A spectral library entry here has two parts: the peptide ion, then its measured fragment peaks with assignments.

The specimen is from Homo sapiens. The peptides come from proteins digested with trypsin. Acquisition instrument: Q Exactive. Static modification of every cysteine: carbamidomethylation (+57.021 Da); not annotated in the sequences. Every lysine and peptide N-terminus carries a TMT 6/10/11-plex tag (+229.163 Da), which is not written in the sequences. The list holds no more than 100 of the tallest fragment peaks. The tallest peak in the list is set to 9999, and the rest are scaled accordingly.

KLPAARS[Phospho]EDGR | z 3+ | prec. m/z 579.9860
110.071|498
112.087|1184 immonium R-NH3
113.070|278
115.086|778
116.070|364
157.108|293 y1-H2O
158.092|962 y1-NH3
158.129|366
158.136|462
159.133|746
169.096|300
172.108|438
173.092|367
175.119|1246 y1
175.156|399
176.159|500
188.159|957
197.103|315
215.113|900 y2-NH3
230.170|5087 tag ion
232.140|9999 y2
247.196|474
248.180|956
272.191|640
280.220|1442
294.217|1400 b1^2+
309.155|525
312.129|461
330.140|310 y3-NH3
336.762|1833
347.167|769 y3
350.759|1131 b2^2+
354.213|300
376.275|439
379.208|280
420.806|512
429.302|696
430.300|895
433.296|561
434.804|752 b4^2+
470.323|475 b5^2+
476.210|342 y4
495.293|285
526.869|321
527.220|281
527.316|388
527.362|743
527.646|425
528.204|279
530.349|537
533.318|1003
539.861|390 b6-NH3^2+
541.320|428
541.651|1555
542.384|469
543.387|809
545.230|1186 y5-H3PO4
546.992|412
547.325|2876 precursor-H3PO4^3+
548.373|610 b6^2+
553.329|1660
574.371|332
587.427|1254 b1
626.356|289
627.364|390
633.408|295
635.358|307
663.872|515
665.421|298
668.926|386
672.517|371 a2
677.932|298
696.403|817
700.509|517 b2
704.919|1571 b9-H3PO4^2+
711.902|582
713.922|1433
720.413|303
720.911|724
724.402|449
727.336|276
732.418|310
732.912|958
733.411|1005
741.422|643
741.921|1819
742.935|292
750.428|319
750.943|894
795.492|398
868.601|297 b4
880.427|509
898.436|426
923.427|684
956.659|290
1036.520|317
1250.703|394
1251.707|588
1269.717|462
1326.733|322
Confidence in the match: almost certain

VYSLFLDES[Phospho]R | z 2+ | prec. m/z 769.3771
110.071|489
112.086|610 immonium R-NH3
115.086|403
120.081|3142 immonium F
124.973|387
136.075|1029 immonium Y
136.154|407
158.092|787 y1-NH3
169.097|600
169.133|393
171.075|440
173.128|655 internal SL-CO
175.119|1288 y1
175.156|428
176.159|1058
181.781|389
185.091|435
188.159|1328
198.076|1966
201.123|649 internal SL
227.102|568
227.113|535
229.166|464
230.169|9999 tag ion
233.164|656
244.140|1080 y2-H3PO4
246.146|375
248.180|1185
271.833|377
295.139|1058
296.087|384
301.243|3225 a1
329.238|2697 b1
338.145|507
343.254|515
346.176|573 internal YSL-H2O
348.190|457 internal SLF
353.181|968
355.172|966
356.155|843
364.187|532 internal YSL
373.182|6269 y3-H3PO4
376.275|1411
386.260|757
442.247|395
453.172|397
464.305|564 a2
473.330|529
488.211|528 y4-H3PO4
489.358|569
492.302|1968 b2
544.366|510
551.340|429 a3
559.294|415
561.324|1051 b3-H2O
579.332|2612 b3
664.424|1055 a4
674.408|931 b4-H2O
692.416|3542 b4
720.388|2384 precursor-H3PO4^2+
760.784|425
811.492|501 a5
839.479|1831 b5
908.553|466
948.475|765 y8-H3PO4
1067.589|594 b7
1111.540|1343 y9-H3PO4
1265.629|420
1281.646|1489
1282.641|2328
1428.373|510
Confidence in the match: almost certain

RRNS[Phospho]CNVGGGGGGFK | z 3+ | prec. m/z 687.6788
110.071|879
112.087|663 immonium R-NH3
120.080|860 immonium F
134.318|537
144.495|587
155.125|1429
156.123|668
158.129|965
173.149|1953
175.119|2198
175.156|835
177.102|488
178.329|543
186.153|1332
202.961|462
204.543|540
221.160|1065
230.170|9999 tag ion
243.019|493
247.197|572
248.181|2733
249.180|463
262.661|482
263.177|519 b2-NH3^2+
264.745|481
271.690|1456 b2^2+
280.204|540
280.219|574
320.197|806 b3-NH3^2+
344.249|1316
346.036|630
354.709|1283
363.221|2505 b4-H3PO4^2+
368.228|564
376.276|4772 y1
386.271|1093 b1
389.217|926
392.724|821
394.977|597
397.732|585
399.765|667
420.725|1220
449.797|1172
463.796|1621
477.747|1477
486.261|934
486.753|1004
491.746|1993
495.267|923
500.259|1791 b6-H3PO4^2+
500.750|1829
509.264|1072
518.769|776
523.344|1429 y2
525.343|679 b2-NH3
527.283|1860
535.796|2002
536.290|1611
538.510|504
544.801|918
546.309|748
573.762|509
580.367|1778 y3
590.346|610
605.377|542
622.359|895
637.386|1769 y4
643.664|840
649.341|2906
655.016|6315 precursor-H3PO4^3+
660.695|813
661.022|6016
694.407|1833 y5
710.353|749
721.352|686
751.431|1854 y6
780.384|650
789.398|1279 y14-H3PO4^2+
799.105|595
803.399|2029
808.453|2099 y7
865.472|7358 y8
867.940|635
875.458|933
887.437|891
894.951|1459
895.949|2874
903.469|790
904.457|3071
909.447|875
909.952|1477
912.464|677
913.471|1445
913.974|1812
918.462|1268
964.536|740 y9
982.473|715
1156.930|620
1541.147|650
1625.022|659
Confidence in the match: almost certain

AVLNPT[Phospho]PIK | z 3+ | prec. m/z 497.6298
110.071|1089
114.055|161
125.107|198
136.075|148
138.091|190
139.086|166
141.066|202
153.102|576
155.126|151
167.081|283
173.150|450
175.119|268
175.156|178
181.097|3591
183.113|135
183.149|1383 internal PI-CO
186.153|428
188.159|186
195.076|257
209.092|1699
209.128|312
211.144|162 internal PI
222.157|168
228.134|134 internal LN
230.170|4787 tag ion
233.092|167
235.082|141
248.180|978
250.118|162
250.155|218
251.079|260 internal PT[Phospho]-CO
261.087|643
273.212|1863 a1
278.113|292
278.150|137
279.074|396 internal PT[Phospho]
293.709|1004 y3^2+
294.181|206
295.140|129
300.204|257
300.223|149
301.207|6518 b1
306.718|524
307.203|146
307.694|401
313.243|126
330.143|257
331.254|217
335.228|218 y4-H3PO4^2+
340.221|361
349.226|573
357.726|281
359.248|266 y1-NH3
371.724|247
372.280|2661 a2
375.272|210
376.275|8710 y1
381.739|168
385.215|391
386.259|149
395.737|324
399.268|249
399.295|287
400.275|9999 b2
402.744|210
406.235|140
416.263|318
417.301|273
423.749|451
430.264|142
432.294|165
437.742|266
438.777|131
441.844|147
451.738|336
471.349|143 y2-H2O
485.365|994 a3
488.355|156
489.359|5224 y2
499.344|680
512.374|249
513.359|6166 b3
528.794|167
530.385|1051
542.790|193
577.319|138
582.380|1572
586.412|5161 y3
599.407|1214 a4
626.400|146
627.402|5107 b4
645.348|254
653.416|254
654.434|168
669.448|1030 y4-H3PO4
679.431|181
697.444|2964
766.498|181 y5-H3PO4
790.461|160
807.491|409 b6-H3PO4
Confidence in the match: almost certain